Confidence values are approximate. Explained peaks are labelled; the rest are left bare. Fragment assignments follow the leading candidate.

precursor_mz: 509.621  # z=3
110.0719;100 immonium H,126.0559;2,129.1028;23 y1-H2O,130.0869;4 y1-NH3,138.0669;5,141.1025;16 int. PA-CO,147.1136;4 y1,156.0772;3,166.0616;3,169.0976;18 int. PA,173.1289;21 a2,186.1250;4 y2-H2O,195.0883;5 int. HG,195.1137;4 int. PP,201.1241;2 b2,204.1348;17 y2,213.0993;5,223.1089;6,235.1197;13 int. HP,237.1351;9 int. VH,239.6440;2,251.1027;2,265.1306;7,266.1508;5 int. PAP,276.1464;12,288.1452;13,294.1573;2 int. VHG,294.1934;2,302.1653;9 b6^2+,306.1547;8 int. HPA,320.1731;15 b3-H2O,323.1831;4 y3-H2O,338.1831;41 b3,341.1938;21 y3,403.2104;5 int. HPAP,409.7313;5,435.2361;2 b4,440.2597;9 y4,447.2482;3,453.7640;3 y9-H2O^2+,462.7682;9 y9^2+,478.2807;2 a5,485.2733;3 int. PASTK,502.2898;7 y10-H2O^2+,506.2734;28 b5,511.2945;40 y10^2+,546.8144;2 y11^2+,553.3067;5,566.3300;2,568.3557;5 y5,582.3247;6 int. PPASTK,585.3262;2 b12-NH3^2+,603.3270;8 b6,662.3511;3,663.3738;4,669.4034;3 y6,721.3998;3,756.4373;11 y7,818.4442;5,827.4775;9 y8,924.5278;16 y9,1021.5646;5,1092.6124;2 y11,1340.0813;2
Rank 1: TVHPAPPASTKVHGK (prob. 0.99)
Modified residues: none
Molecular formula: C68H111N21O19
Calculated mass: 1525.8365 Da
Bond coverage: 13 of 14
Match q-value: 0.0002
From protein: Putative monohem cytochrome c (NITMOv2_3641, A0A0K2GGE8)
Protein positions: 173-187
Organism: Nitrospira moscoviensis
Residues whose order the peaks leave open: T1-V2

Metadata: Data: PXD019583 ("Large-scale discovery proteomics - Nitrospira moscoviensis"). Organism of origin: Nitrospira moscoviensis. Sample details: strain: M-1; genome: NZ_CP011801.1; material: cells; medium: NOB mineral salts medium with nitrite; setting: membrane bioreactor, steady state; extract: membrane protein fraction (DDM solubilised). Enzymatic digestion was performed using trypsin. Mass spectrometer used: Q Exactive.